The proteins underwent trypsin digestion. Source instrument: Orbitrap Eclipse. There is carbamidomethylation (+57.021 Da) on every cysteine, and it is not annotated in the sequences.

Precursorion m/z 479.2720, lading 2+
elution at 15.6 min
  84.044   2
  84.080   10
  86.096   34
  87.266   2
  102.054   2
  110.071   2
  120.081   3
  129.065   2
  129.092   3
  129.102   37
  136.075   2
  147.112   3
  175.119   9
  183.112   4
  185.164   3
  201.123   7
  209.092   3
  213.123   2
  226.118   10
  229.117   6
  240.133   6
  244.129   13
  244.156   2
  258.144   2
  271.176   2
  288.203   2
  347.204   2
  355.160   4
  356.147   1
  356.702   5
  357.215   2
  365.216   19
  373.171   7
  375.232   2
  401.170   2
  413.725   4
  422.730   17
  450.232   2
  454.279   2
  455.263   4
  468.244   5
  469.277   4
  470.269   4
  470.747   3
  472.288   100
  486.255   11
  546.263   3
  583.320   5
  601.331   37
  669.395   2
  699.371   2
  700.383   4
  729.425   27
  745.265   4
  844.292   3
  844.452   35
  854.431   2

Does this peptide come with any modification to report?
No, none.

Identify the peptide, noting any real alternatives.
IDKEPSLR
ID confidence: 0.99

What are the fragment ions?
84.044: immonium E-H2O | 84.080: immonium K-NH3 | 86.096: immonium L/I | 102.054: immonium E | 175.119: y1 | 201.123: a2 | 229.117: b2 | 240.133: int KE-H2O | 244.129: int DK | 258.144: int KE | 271.176: y2-NH3 | 288.203: y2 | 355.160: int DKE-H2O | 356.702: y6-NH3++ | 357.215: b3 | 365.216: y6++ | 373.171: int DKE | 375.232: y3 | 413.725: y7-H2O++ | 422.730: y7++ | 454.279: y4-H2O | 455.263: y4-NH3 | 468.244: b4-H2O | 470.269: precursor-H2O++ | 472.288: y4 | 486.255: b4 | 601.331: y5 | 729.425: y6 | 844.452: y7

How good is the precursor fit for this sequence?
Against the calculated m/z of 479.2718, the error is +0.4 ppm.